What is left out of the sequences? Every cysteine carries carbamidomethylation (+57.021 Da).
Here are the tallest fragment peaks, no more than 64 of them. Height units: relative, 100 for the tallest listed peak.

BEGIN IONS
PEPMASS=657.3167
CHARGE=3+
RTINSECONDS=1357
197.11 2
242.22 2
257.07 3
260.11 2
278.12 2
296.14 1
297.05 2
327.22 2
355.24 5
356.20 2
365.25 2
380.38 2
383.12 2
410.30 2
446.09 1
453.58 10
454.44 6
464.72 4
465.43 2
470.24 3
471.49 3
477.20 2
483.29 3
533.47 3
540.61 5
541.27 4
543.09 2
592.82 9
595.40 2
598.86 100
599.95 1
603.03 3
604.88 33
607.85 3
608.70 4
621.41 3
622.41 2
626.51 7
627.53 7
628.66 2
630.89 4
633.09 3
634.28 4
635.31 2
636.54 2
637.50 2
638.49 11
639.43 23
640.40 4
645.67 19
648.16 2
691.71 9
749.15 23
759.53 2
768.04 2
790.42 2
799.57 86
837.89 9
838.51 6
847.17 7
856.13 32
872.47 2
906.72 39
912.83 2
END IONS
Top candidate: SATITDDGESPHPLRDMK (0.99)
PTMs: none
Precursor mass error: +3.6 ppm
Protein match: Elongation factor 2 (Tb10.70.2650, Q38BE4)
Position in protein: 467-484
Species: Trypanosoma brucei
Observed mass: 1968.928 Da
Ions assigned:
278.12,y2
598.86,y16-H2O+++
604.88,y16+++
645.67,b13-H2O++
691.71,y12++
749.15,y13++
799.57,y14++
837.89,b16-H2O++
856.13,y15++
906.72,y16++

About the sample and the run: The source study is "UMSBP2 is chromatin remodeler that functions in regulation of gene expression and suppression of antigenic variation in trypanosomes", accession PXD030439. Origin (species): Trypanosoma brucei. Conditions of this sample: material: cell lysate; treatment: affinity pull-down with TbUMSBP2 bait; extract: high-salt eluate, SDS-PAGE gel band, tryptic digest. Digest: trypsin. Instrument used: LTQ Orbitrap. Fragmentation used: CID. MS2 resolution: low (0.5 m/z tolerance).